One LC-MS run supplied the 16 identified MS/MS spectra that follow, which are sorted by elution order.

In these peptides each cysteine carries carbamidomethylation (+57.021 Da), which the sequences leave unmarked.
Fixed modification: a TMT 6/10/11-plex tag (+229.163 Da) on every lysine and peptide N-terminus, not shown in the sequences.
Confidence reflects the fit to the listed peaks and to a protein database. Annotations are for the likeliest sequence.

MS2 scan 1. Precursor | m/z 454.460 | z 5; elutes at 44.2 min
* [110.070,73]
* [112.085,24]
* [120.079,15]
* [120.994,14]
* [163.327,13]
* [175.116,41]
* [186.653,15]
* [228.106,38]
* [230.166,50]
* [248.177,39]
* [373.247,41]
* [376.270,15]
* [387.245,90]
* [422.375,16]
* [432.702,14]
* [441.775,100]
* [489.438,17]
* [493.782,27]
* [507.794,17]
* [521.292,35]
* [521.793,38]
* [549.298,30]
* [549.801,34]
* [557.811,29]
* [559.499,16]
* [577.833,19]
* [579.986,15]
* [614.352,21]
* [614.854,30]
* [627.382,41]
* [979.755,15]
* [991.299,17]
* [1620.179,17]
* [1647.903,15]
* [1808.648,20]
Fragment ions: 175.116 y1; 493.782 y8++; 557.811 y9++; 614.352 y10++; 387.245 b3++; 521.292 b5++; 577.833 b6++; 627.382 y5-NH3; 549.298 y9-NH3++; 110.070 H immonium; 112.085 R-NH3 immonium; 230.166 whole tag; 521.793 b5++ iso1; 549.801 y9-NH3++ iso1; 614.854 y10++ iso1
Candidate: GKEHMIQNEVSILRR
Confidence: probable
Calculated mass: 2267.2938 Da
Intensity explained: 55%
Cleavages seen: 5 of 14

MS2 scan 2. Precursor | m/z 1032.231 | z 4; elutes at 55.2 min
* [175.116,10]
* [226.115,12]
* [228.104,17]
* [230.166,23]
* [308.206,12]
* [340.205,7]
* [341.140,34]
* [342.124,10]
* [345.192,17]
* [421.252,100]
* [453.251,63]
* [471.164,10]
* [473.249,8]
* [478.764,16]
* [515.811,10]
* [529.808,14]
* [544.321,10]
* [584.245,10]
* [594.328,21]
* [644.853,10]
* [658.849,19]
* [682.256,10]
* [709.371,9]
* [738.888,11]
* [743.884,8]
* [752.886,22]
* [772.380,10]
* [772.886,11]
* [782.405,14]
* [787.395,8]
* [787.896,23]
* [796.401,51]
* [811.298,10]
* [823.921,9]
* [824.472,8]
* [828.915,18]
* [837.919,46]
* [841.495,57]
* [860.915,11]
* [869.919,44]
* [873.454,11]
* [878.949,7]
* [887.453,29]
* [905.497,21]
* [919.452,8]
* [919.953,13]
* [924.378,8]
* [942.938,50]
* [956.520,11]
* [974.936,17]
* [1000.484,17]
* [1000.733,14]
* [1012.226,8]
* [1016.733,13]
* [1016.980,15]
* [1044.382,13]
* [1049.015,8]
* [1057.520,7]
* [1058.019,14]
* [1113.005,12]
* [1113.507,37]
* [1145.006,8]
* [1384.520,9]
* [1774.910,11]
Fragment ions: 175.116 y1; 340.205 y3++; 905.497 y5; 453.251 y5++; 974.936 y14++; 1145.006 y17++; 345.192 b1; 473.249 b3; 529.808 b6++; 594.328 b7++; 658.849 b8++; 709.371 b9++; 752.886 b10++; 796.401 b11++; 869.919 b12++; 919.452 b13++; 308.206 y3-CH4SO++; 841.495 y5-CH4SO; 421.252 y5-CH4SO++; 956.520 y6-CH4SO; 942.938 y14-CH4SO++; 1113.005 y17-CH4SO++; 743.884 b10-H2O++; 787.395 b11-H2O++; 787.896 b11-NH3++; 860.915 b12-H2O++; 341.140 PQD internal; 342.124 DPE internal; 471.164 PEDE internal; 584.245 PEDEL internal; 682.256 PQDPED internal; 230.166 whole tag; 919.953 b13++ iso1
Candidate: DAGVKEEETSSM(ox)VPQDPEDELETDDPEM(ox)KR
Confidence: probable
Calculated mass: 4124.9498 Da
Intensity explained: 63%
Cleavages seen: 14 of 29

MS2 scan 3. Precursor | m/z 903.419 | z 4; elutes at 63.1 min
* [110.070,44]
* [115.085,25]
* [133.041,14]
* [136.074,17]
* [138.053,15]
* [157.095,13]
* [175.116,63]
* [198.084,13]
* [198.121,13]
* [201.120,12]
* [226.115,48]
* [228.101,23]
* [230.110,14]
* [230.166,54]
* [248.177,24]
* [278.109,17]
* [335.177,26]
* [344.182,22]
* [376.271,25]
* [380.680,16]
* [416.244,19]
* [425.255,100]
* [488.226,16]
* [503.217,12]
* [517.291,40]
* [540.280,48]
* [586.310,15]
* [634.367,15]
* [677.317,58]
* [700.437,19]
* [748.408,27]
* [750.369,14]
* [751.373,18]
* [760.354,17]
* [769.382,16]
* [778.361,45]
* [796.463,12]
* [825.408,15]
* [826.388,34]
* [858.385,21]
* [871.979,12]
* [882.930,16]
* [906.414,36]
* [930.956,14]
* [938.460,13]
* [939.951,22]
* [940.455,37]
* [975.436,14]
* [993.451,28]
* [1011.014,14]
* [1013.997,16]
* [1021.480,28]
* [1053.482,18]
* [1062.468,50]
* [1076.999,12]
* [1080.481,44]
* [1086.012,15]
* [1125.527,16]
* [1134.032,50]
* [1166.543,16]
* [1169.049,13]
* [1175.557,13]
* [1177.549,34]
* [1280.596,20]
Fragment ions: 175.116 y1; 425.255 y3; 540.280 y4; 858.385 y13++; 1053.482 y16++; 416.244 b1; 517.291 b2; 677.317 b3; 778.361 b4; 993.451 b6; 1080.481 b7; 1280.596 b9; 826.388 y13-CH4SO++; 906.414 y14-NH3++; 1021.480 y16-CH4SO++; 760.354 b4-H2O; 975.436 b6-H2O; 1062.468 b7-H2O; 1175.557 b8-H2O; 750.369 a4; 198.121 PQ-CO internal; 201.120 SI internal; 226.115 PQ internal; 230.110 TQ internal; 278.109 YN internal; 503.217 PQYN internal; 110.070 H immonium; 133.041 C(cam) immonium; 136.074 Y immonium; 230.166 whole tag
Candidate: WTCTQSSISPQYNICEQM(ox)VQIRDDHIR
Confidence: probable
Calculated mass: 3609.6966 Da
Intensity explained: 59%
Cleavages seen: 12 of 26

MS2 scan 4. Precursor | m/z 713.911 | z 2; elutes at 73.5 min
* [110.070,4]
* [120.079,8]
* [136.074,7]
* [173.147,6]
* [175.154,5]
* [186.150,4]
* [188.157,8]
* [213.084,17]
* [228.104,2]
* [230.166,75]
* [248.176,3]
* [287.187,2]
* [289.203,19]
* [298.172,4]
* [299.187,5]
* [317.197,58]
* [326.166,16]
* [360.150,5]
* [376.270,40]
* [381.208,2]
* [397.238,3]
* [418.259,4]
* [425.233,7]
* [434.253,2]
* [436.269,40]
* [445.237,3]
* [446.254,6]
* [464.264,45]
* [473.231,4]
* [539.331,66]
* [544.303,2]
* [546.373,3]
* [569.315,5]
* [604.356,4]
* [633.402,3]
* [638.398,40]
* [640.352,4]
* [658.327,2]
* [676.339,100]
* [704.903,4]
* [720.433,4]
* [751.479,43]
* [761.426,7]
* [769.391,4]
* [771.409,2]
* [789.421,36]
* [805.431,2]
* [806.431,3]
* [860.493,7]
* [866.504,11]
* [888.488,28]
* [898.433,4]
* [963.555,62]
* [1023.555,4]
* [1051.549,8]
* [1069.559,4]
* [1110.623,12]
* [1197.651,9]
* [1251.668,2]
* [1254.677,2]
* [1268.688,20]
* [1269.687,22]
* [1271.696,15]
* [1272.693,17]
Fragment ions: 376.270 y1; 539.331 y2; 638.398 y3; 751.479 y4; 866.504 y5; 963.555 y6; 1110.623 y7; 317.197 b1; 464.264 b2; 676.339 b4; 789.421 b5; 888.488 b6; 1051.549 b7; 446.254 b2-H2O; 658.327 b4-H2O; 771.409 b5-H2O; 289.203 a1; 436.269 a2; 761.426 a5; 860.493 a6; 1023.555 a7; 704.903 p-H2O++; 213.084 PD internal; 326.166 PDI internal; 360.150 FPD internal; 425.233 PDIV internal; 473.231 FPDI internal; 120.079 F immonium; 136.074 Y immonium; 230.166 whole tag
Candidate: SFPDIVYK
Confidence: secure
Calculated mass: 1425.8273 Da
Intensity explained: 81%
Cleavages seen: 7 of 7

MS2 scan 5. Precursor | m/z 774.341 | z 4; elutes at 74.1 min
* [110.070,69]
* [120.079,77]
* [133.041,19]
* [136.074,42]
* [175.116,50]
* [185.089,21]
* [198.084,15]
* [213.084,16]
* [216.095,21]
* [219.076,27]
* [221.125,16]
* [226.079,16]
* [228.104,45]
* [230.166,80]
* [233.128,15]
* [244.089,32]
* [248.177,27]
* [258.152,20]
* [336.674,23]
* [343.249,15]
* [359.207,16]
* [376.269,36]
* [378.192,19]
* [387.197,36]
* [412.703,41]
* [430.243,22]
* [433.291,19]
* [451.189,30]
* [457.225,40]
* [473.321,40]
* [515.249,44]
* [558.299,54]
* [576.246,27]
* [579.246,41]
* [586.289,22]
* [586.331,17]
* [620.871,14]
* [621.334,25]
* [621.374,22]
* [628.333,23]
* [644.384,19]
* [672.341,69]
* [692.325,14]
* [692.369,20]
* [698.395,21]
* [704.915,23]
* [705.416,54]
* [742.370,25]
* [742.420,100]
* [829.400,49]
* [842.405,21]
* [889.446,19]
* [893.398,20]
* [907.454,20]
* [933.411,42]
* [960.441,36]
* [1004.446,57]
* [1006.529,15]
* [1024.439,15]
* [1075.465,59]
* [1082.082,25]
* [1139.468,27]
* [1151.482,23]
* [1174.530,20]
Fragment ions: 175.116 y1; 451.189 y3; 579.246 y4; 692.325 y5; 893.398 y7; 1024.439 y8; 1139.468 y9; 359.207 b1; 430.243 b2; 558.299 b3; 672.341 b4; 933.411 b6; 1004.446 b7; 1151.482 b8; 258.152 y2-CH4SO; 515.249 y4-CH4SO; 628.333 y5-CH4SO; 742.370 y6-CH4SO; 829.400 y7-CH4SO; 960.441 y8-CH4SO; 1075.465 y9-CH4SO; 1174.530 y10-CH4SO; 120.079 F immonium; 133.041 C(cam) immonium; 230.166 whole tag
Candidate: EAQNTCAM(ox)LTTFNEVDMSNIQEM(ox)R
Confidence: probable
Calculated mass: 3093.3714 Da
Intensity explained: 46%
Cleavages seen: 14 of 23

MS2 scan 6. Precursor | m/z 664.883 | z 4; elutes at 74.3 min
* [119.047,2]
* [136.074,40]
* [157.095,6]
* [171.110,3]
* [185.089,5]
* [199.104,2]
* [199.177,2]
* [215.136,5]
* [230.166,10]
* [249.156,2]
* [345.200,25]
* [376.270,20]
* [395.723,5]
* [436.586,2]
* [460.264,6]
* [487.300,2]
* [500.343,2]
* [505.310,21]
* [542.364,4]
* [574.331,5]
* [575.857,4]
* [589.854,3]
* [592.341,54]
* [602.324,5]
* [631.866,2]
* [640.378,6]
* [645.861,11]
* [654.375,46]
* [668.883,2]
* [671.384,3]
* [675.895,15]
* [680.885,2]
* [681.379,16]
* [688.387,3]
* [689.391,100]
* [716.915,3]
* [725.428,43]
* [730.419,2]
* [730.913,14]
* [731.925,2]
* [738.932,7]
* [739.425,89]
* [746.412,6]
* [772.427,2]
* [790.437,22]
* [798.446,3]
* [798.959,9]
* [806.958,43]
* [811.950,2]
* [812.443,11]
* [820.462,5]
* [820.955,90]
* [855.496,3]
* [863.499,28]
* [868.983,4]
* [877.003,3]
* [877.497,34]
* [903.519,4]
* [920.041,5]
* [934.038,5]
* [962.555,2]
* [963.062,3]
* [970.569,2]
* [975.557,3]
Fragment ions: 376.270 y1; 505.310 y2; 592.341 y3; 689.391 y4; 345.200 y4++; 790.437 y5; 395.723 y5++; 903.519 y6; 542.364 b2; 589.854 b8++; 654.375 b9++; 436.586 b9+++; 460.264 b10+++; 739.425 b11++; 820.955 b12++; 877.497 b13++; 934.038 b14++; 487.300 y2-H2O; 574.331 y3-H2O; 671.384 y4-H2O; 772.427 y5-H2O; 645.861 b9-NH3++; 680.885 b10-H2O++; 681.379 b10-NH3++; 730.419 b11-H2O++; 730.913 b11-NH3++; 811.950 b12-H2O++; 812.443 b12-NH3++; 868.983 b13-NH3++; 975.557 b15-H2O++; 157.095 PS-CO internal; 171.110 AV internal; 185.089 PS internal; 199.104 TP internal; 215.136 IT internal; 136.074 Y immonium; 230.166 whole tag
Candidate: RREPLPSLEAVYLITPSEK
Confidence: secure
Calculated mass: 2655.5365 Da
Intensity explained: 76%
Cleavages seen: 12 of 18

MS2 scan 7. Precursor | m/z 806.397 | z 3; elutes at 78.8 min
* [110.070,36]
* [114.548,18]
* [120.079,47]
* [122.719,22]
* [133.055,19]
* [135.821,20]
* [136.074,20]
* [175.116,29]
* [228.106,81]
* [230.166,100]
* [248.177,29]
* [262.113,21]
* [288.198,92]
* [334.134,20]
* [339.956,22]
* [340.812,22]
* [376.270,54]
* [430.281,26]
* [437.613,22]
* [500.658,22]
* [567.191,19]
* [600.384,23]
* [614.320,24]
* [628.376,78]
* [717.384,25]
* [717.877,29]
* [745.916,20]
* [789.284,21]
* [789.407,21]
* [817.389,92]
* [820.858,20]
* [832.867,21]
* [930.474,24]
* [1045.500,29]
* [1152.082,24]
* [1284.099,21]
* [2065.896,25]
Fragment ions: 175.116 y1; 288.198 y2; 817.389 y7; 930.474 y8; 1045.500 y9; 430.281 b2; 628.376 b4; 600.384 a4; 230.166 whole tag
Candidate: LSPTPSM(ox)QDGLDLPSETDLR
Confidence: probable
Calculated mass: 2416.1995 Da
Intensity explained: 40%
Cleavages seen: 7 of 19

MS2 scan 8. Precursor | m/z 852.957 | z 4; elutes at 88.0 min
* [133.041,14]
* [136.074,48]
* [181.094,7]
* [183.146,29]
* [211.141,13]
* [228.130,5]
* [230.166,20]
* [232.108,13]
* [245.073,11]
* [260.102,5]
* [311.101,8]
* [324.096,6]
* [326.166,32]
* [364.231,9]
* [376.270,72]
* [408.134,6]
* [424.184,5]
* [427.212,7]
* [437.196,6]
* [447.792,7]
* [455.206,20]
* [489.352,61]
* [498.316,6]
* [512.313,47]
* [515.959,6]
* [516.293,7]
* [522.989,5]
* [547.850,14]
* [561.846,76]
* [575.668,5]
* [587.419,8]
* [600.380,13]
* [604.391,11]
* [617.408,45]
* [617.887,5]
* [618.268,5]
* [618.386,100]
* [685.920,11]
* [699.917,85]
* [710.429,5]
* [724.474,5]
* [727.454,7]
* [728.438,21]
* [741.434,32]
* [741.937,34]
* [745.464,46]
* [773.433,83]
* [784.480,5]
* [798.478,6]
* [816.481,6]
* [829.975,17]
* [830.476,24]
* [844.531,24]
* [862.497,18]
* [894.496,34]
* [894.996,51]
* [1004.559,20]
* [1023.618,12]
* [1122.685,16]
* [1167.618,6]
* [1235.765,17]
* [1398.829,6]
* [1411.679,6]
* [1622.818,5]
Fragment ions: 376.270 y1; 489.352 y2; 617.408 y3; 745.464 y4; 844.531 y5; 1004.559 y6; 1167.618 y7; 1411.679 y9; 587.419 b1; 724.474 b2; 447.792 b4++; 1023.618 b5; 512.313 b5++; 1122.685 b6; 561.846 b6++; 1235.765 b7; 618.386 b7++; 1398.829 b8; 699.917 b8++; 773.433 b9++; 515.959 b9+++; 829.975 b10++; 894.496 b11++; 600.380 y3-NH3; 727.454 y4-H2O; 728.438 y4-NH3; 183.146 PI-CO internal; 211.141 PI internal; 228.130 VQ internal; 232.108 CV-CO internal; 245.073 DE internal; 260.102 CV internal; 311.101 YM(ox) internal; 324.096 YC internal; 326.166 PID internal; 408.134 DEY internal; 424.184 IYM(ox) internal; 455.206 EPID internal; 618.268 PIDEY internal; 133.041 C(cam) immonium; 136.074 Y immonium; 230.166 whole tag; 516.293 b9+++ iso1; 830.476 b10++ iso1; 894.996 b11++ iso1
Candidate: KHGLEVIYM(ox)IEPIDEYCVQQLK
Confidence: secure
Calculated mass: 3407.8442 Da
Intensity explained: 85%
Cleavages seen: 18 of 21

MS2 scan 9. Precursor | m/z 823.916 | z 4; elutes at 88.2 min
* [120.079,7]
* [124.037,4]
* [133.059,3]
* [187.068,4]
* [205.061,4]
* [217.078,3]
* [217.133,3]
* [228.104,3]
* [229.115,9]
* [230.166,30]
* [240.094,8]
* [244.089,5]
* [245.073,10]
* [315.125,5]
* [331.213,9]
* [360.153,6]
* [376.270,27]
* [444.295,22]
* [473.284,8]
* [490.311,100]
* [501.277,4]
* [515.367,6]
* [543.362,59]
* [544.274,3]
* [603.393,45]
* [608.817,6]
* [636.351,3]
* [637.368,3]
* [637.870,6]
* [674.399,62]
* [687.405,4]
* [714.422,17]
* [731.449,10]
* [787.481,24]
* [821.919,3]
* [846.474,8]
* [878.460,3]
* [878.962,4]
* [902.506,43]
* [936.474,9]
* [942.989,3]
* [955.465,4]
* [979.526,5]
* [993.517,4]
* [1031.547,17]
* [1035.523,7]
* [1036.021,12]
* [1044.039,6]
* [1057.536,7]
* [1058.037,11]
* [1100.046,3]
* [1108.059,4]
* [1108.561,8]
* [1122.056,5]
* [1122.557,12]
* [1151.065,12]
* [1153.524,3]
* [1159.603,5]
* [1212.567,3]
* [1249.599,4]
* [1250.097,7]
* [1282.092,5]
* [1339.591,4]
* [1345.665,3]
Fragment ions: 376.270 y1; 490.311 y2; 603.393 y3; 731.449 y4; 846.474 y5; 331.213 b1; 444.295 b2; 543.362 b3; 674.399 b4; 787.481 b5; 902.506 b6; 1031.547 b7; 1159.603 b8; 1345.665 b10; 936.474 b14++; 1057.536 b16++; 1122.056 b17++; 473.284 y2-NH3; 714.422 y4-NH3; 515.367 a3; 187.068 GE internal; 205.061 GM(ox) internal; 217.078 DE-CO internal; 229.115 LD internal; 244.089 DQ internal; 245.073 DE internal; 315.125 EQG internal; 360.153 MLD internal; 230.166 whole tag; 1058.037 b16++ iso1; 1122.557 b17++ iso1
Candidate: TLVMLDEQGEQLERIEEGM(ox)DQINK
Confidence: secure
Calculated mass: 3291.6732 Da
Intensity explained: 78%
Cleavages seen: 17 of 23

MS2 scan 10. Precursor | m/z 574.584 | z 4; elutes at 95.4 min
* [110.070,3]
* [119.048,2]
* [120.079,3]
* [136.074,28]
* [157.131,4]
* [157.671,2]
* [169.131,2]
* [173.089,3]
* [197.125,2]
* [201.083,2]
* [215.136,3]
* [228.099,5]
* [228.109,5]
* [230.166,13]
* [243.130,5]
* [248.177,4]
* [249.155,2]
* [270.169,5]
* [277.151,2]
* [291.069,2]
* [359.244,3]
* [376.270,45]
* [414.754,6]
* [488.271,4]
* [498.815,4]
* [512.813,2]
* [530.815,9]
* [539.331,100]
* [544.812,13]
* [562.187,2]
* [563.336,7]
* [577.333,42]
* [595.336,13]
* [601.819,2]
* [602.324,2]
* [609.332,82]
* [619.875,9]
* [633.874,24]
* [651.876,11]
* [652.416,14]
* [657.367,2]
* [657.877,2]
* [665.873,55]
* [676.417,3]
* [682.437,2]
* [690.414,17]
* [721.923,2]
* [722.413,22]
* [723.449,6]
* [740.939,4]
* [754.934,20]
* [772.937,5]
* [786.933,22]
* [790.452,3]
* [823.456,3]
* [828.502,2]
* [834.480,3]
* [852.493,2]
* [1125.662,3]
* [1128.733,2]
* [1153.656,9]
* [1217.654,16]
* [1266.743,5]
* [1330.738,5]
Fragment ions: 376.270 y1; 539.331 y2; 270.169 y2++; 652.416 y3; 723.449 y4; 852.493 y5; 828.502 b5; 414.754 b5++; 488.271 b6++; 544.812 b7++; 1217.654 b8; 609.332 b8++; 1330.738 b9; 665.873 b9++; 722.413 b10++; 786.933 b11++; 359.244 y1-NH3; 834.480 y5-H2O; 682.437 b4-NH3; 1153.656 b8-CH4SO; 1266.743 b9-CH4SO; 173.089 EA-CO internal; 201.083 EA internal; 215.136 LE-CO internal; 243.130 LE internal; 249.155 IY-CO internal; 277.151 IY internal; 136.074 Y immonium; 230.166 whole tag
Candidate: ITRVEM(ox)LEIIEAIYK
Confidence: secure
Calculated mass: 2294.3325 Da
Intensity explained: 68%
Cleavages seen: 10 of 14

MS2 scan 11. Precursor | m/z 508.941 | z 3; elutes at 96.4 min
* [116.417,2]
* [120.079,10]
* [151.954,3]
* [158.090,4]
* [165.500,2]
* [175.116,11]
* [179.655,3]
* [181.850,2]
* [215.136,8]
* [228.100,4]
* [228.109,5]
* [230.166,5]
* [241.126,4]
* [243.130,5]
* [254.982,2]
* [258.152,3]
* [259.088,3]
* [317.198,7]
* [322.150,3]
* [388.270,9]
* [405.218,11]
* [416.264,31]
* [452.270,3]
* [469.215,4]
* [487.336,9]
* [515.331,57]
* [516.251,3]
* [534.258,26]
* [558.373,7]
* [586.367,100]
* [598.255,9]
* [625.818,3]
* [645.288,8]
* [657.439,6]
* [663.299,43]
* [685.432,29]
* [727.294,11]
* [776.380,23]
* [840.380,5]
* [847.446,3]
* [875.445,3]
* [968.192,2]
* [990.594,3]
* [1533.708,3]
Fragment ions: 175.116 y1; 322.150 y2; 469.215 y3; 598.255 y4; 727.294 y5; 840.380 y6; 317.198 b1; 416.264 b2; 515.331 b3; 586.367 b4; 685.432 b5; 158.090 y1-NH3; 258.152 y2-CH4SO; 405.218 y3-CH4SO; 534.258 y4-CH4SO; 663.299 y5-CH4SO; 776.380 y6-CH4SO; 875.445 y7-CH4SO; 388.270 a2; 487.336 a3; 558.373 a4; 657.439 a5; 215.136 LE-CO internal; 243.130 LE internal; 259.088 EE internal; 120.079 F immonium; 230.166 whole tag
Candidate: SVVAVLEEFM(ox)R
Confidence: secure
Calculated mass: 1523.8221 Da
Intensity explained: 89%
Cleavages seen: 10 of 10

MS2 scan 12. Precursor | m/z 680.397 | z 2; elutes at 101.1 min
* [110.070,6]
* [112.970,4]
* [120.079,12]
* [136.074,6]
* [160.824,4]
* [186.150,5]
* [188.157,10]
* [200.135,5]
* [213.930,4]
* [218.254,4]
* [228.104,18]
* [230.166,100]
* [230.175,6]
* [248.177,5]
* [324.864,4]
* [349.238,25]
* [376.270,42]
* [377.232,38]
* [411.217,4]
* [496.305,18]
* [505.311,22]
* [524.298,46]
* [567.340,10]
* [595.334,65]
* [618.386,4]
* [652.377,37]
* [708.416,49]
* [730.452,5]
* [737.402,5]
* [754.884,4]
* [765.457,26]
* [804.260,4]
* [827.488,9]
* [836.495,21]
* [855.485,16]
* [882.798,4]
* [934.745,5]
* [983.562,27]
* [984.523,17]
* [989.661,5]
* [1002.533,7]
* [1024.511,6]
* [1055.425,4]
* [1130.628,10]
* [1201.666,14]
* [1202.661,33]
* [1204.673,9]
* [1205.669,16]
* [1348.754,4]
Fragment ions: 376.270 y1; 505.311 y2; 652.377 y3; 765.457 y4; 836.495 y5; 983.562 y6; 377.232 b1; 524.298 b2; 595.334 b3; 708.416 b4; 855.485 b5; 984.523 b6; 349.238 a1; 496.305 a2; 567.340 a3; 827.488 a5; 120.079 F immonium; 230.166 whole tag
Candidate: FFALFEK
Confidence: secure
Calculated mass: 1358.8004 Da
Intensity explained: 72%
Cleavages seen: 6 of 6

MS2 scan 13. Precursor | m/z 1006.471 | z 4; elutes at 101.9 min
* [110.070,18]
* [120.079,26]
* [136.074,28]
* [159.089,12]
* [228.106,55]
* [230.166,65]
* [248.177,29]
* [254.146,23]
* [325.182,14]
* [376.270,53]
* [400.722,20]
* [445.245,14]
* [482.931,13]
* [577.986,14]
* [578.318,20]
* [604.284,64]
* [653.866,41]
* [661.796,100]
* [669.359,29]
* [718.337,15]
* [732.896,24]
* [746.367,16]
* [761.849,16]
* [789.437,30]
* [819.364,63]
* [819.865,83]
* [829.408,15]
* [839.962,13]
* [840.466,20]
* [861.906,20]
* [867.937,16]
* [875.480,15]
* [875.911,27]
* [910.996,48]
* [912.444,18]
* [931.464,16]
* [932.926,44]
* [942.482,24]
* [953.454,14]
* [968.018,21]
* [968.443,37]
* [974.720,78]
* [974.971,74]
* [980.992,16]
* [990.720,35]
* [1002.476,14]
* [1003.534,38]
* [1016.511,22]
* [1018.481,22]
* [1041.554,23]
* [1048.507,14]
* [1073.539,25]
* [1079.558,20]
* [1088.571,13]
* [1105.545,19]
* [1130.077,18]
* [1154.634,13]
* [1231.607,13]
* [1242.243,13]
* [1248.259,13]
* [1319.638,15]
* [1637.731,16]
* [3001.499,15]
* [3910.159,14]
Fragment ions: 376.270 y1; 400.722 b5++; 604.284 b8++; 661.796 b9++; 718.337 b10++; 761.849 b11++; 1637.731 b12; 819.364 b12++; 875.911 b13++; 932.926 b14++; 968.443 b15++; 912.444 b6-NH3; 120.079 F immonium; 136.074 Y immonium; 159.089 W immonium; 230.166 whole tag; 819.865 b12++ iso1
Candidate: DALRDEYDDLSDLNAVQM(ox)ESVREWEM(ox)QFK
Confidence: probable
Calculated mass: 4021.9079 Da
Intensity explained: 39%
Cleavages seen: 10 of 28

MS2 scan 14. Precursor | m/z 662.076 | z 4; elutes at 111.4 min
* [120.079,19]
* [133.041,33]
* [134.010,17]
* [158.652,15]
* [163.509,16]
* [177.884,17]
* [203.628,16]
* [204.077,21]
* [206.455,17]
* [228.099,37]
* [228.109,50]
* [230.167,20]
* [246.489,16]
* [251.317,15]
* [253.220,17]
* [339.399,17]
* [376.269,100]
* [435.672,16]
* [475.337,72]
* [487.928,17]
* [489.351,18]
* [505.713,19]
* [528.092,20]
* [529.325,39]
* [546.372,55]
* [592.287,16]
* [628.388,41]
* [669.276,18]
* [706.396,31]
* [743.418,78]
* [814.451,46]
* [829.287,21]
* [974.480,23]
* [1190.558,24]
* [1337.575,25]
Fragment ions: 376.269 y1; 475.337 y2; 546.372 y3; 706.396 y4; 529.325 b2; 628.388 b3; 743.418 b4; 814.451 b5; 974.480 b6; 1190.558 b8; 1337.575 b9; 120.079 F immonium; 133.041 C(cam) immonium; 230.167 whole tag
Candidate: LWVDACSEM(ox)FGGLDICAVK
Confidence: probable
Calculated mass: 2644.3105 Da
Intensity explained: 59%
Cleavages seen: 11 of 18

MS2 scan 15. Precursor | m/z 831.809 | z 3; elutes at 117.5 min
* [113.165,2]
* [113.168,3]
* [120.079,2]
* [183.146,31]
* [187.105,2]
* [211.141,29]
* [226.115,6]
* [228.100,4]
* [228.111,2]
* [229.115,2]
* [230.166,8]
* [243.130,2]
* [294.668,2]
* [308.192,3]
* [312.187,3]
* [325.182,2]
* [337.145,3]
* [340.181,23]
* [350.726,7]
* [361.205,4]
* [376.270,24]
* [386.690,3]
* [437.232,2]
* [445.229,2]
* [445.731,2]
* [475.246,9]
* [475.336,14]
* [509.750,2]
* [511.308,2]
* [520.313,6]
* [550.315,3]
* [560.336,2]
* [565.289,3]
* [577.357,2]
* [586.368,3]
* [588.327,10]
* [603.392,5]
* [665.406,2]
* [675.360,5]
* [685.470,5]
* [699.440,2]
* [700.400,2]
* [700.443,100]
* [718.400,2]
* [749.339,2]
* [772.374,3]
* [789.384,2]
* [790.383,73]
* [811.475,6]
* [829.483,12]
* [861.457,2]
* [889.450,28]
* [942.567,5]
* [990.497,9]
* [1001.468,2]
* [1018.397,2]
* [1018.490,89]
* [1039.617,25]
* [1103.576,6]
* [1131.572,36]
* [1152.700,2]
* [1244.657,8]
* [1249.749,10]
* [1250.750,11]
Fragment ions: 376.270 y1; 475.336 y2; 603.392 y3; 700.443 y4; 350.726 y4++; 829.483 y5; 942.567 y6; 1039.617 y7; 520.313 y7++; 1152.700 y8; 1249.749 y9; 361.205 b1; 475.246 b2; 588.327 b3; 675.360 b4; 790.383 b5; 889.450 b6; 1018.490 b7; 1131.572 b8; 1244.657 b9; 586.368 y3-NH3; 811.475 y5-H2O; 511.308 y7-H2O++; 772.374 b5-H2O; 1001.468 b7-NH3; 560.336 a3; 861.457 a6; 990.497 a7; 1103.576 a8; 183.146 IP-CO internal; 211.141 IP internal; 226.115 PQ internal; 229.115 VE internal; 243.130 EL internal; 308.192 PLP internal; 325.182 PQV internal; 340.181 PLE internal; 437.232 PLEP internal; 550.315 PLPLE internal; 565.289 PLEPQ internal; 230.166 whole tag; 1250.750 y9 iso1
Candidate: MNLSDVELIPLPLEPQVK
Confidence: secure
Calculated mass: 2492.4330 Da
Intensity explained: 93%
Cleavages seen: 17 of 17

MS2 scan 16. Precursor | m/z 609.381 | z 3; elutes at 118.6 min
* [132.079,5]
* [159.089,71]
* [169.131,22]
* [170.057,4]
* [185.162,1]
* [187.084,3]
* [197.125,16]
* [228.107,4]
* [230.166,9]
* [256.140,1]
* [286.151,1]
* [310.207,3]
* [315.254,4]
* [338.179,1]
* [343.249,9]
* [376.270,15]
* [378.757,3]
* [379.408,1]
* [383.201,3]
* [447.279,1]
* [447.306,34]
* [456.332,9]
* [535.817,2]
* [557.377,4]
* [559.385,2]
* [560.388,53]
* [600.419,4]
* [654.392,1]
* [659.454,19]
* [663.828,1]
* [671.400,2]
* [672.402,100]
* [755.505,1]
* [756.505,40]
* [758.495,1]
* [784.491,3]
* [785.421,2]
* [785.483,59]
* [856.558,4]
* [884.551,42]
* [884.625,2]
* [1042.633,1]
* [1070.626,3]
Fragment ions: 376.270 y1; 447.306 y2; 560.388 y3; 659.454 y4; 756.505 y5; 378.757 y5++; 343.249 b1; 456.332 b2; 557.377 b3; 672.402 b4; 785.483 b5; 884.551 b6; 1070.626 b7; 654.392 b4-H2O; 315.254 a1; 856.558 a6; 1042.633 a7; 169.131 PV-CO internal; 197.125 PV internal; 286.151 VW internal; 310.207 PVI internal; 383.201 VWP internal; 159.089 W immonium; 230.166 whole tag
Candidate: ILTDIVWPVIAK
Confidence: secure
Calculated mass: 1825.1483 Da
Intensity explained: 92%
Cleavages seen: 11 of 11

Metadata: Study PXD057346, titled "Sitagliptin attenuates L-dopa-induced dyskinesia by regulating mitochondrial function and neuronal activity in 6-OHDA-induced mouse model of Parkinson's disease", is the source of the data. The biological source of the sample is Mus musculus. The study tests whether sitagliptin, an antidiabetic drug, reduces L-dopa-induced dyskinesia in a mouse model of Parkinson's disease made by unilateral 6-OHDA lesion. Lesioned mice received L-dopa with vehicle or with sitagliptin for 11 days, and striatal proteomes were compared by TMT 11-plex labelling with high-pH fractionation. Sample details: run type: fraction series; material: striatum; mixed conditions: vehicle + L-dopa and sitagliptin + L-dopa; fraction: fraction 11. The proteins were cleaved with trypsin. Spectra from Orbitrap Exploris 240, fragmentation method HCD.